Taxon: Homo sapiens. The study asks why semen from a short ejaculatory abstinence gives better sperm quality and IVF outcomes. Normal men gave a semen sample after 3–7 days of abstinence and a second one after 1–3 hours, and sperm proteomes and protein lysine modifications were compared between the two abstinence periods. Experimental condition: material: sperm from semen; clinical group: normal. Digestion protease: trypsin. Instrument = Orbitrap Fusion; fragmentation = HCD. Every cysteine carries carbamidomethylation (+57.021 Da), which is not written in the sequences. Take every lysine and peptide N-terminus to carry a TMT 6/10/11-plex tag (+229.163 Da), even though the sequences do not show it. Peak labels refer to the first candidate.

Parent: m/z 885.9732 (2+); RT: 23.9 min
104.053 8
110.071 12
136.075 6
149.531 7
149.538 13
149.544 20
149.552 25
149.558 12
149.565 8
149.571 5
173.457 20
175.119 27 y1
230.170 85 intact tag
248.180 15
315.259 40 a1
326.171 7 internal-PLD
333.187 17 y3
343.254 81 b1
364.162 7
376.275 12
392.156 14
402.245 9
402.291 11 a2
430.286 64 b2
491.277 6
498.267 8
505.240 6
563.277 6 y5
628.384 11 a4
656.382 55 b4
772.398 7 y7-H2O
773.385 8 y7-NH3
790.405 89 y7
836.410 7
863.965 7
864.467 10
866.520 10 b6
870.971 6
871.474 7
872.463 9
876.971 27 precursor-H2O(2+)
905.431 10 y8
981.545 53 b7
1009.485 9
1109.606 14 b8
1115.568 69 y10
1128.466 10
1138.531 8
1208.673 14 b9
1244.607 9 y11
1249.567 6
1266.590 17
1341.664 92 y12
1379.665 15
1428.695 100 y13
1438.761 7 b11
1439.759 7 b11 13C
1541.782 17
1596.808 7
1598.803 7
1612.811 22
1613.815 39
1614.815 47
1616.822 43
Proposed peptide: ISPEPLDQVTESAR
Reliability: almost certain
PTMs: only the fixed ones | Formula: C73[13C]4H128N19[15N]O27 | Calculated mass: 1769.9362 Da | Precursor mass error: -2.5 ppm | Cleavages seen: 10 of 13 | Protein's organism: Homo sapiens